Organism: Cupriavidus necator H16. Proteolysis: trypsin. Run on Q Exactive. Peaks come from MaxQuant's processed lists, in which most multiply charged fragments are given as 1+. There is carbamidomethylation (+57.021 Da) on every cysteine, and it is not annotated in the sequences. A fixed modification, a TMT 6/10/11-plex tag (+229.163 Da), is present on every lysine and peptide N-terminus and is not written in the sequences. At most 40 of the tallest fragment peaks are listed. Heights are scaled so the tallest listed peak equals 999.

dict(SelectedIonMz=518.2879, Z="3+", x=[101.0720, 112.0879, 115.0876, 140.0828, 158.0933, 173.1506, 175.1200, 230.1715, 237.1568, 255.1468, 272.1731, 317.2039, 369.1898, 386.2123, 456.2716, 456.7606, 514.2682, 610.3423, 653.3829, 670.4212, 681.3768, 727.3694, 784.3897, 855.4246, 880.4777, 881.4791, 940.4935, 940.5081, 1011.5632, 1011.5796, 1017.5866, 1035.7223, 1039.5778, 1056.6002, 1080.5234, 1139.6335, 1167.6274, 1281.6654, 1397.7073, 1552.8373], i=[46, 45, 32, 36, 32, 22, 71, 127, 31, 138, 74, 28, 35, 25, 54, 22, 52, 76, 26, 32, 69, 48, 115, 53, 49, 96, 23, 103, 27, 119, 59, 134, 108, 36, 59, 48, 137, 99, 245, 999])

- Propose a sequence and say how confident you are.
  - SRPGAAGGGVQNPR [99%]

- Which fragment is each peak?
  158.0933 y1-NH3
175.1200 y1
237.1568 b2++
255.1468 y2-NH3
272.1731 y2
317.2039 b1
369.1898 y3-NH3
386.2123 y3
456.2716 b2-NH3
514.2682 y4
610.3423 b4-NH3
681.3768 b5-NH3
727.3694 y7
784.3897 y8
855.4246 y9
940.5081 b9
1011.5796 a10
1039.5778 b10
1139.6335 a11
1167.6274 b11
1281.6654 b12
1552.8373 prec

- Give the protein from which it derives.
  DUF3300 domain-containing protein (H16_B2076, Q0JZG6), residues 347 to 360.